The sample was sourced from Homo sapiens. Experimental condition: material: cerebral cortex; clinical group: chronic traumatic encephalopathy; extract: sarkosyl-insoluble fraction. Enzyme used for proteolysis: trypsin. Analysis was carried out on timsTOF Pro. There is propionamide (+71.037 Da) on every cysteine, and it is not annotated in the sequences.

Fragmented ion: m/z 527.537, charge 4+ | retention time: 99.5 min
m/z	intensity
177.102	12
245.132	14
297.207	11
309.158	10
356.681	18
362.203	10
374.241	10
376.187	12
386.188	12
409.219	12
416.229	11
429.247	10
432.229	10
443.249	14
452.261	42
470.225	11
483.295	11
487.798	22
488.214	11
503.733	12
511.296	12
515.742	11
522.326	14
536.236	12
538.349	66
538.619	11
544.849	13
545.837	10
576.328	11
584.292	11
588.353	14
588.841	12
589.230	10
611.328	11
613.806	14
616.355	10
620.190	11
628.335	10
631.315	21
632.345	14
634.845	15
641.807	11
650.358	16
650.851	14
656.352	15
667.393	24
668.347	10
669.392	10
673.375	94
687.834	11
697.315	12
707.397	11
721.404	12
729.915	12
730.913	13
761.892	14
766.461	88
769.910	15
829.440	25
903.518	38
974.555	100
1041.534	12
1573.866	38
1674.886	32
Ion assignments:
ion	m/z
y(4)	538.349
y(5) +E	667.393
y(6) +V	766.461
y(7) +H	903.518
y(7)++	452.261
y(8) +A	974.555
y(12)++	673.375
y(13)++ +I	729.915
y(14) +D	1573.866
y(15) +T	1674.886
y(5)-NH3	650.358
y(13)-NH3++	721.404
y(15)-NH3++	829.440
b(6)-H2O	631.315
int SLAH	409.219
Call: IATFTDIGNSLAHVEHLLR (prob. 99%)
Modifications: none | Monoisotopic mass: 2106.1222 Da | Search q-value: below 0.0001 | Measured neutral mass: 2106.119 Da